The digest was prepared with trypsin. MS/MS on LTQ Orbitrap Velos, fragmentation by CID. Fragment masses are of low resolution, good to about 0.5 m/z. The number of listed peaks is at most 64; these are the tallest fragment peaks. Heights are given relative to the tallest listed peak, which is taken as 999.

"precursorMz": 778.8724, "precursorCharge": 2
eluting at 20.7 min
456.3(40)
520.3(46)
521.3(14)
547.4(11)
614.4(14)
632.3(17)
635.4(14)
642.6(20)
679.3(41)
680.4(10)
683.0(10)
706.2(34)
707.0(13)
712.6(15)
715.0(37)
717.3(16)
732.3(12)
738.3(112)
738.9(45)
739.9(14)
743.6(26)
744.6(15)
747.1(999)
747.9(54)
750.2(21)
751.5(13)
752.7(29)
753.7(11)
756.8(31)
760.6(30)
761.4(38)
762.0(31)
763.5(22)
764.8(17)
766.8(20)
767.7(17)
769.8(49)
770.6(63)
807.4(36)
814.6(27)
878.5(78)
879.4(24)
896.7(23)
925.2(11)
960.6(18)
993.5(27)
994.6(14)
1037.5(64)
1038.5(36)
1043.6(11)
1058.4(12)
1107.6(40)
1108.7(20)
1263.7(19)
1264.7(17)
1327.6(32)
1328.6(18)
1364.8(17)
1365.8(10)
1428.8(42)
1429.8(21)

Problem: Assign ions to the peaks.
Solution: 520.3: y4, 521.3: y4 isotope, 635.4: y5, 679.3: b6, 680.4: b6 isotope, 715.0: y13++, 807.4: y7, 878.5: y8, 879.4: y8 isotope, 993.5: y9, 994.6: y9 isotope, 1037.5: b10, 1038.5: b10 isotope, 1107.6: y10, 1108.7: y10 isotope, 1327.6: y12, 1328.6: y12 isotope, 1428.8: y13, 1429.8: y13 isotope

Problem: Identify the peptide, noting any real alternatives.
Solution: KTGYNDATADM[Oxidation]VVR
Conf.: 0.99
Alternative assignments: none in contention

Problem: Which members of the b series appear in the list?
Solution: b6 and b10.

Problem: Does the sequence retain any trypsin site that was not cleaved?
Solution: 1, on the C-terminal side of K1.

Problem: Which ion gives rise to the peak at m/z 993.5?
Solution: The ion y9 accounts for m/z 993.5: the last 9 residues (DATADMVVR), charge 1+.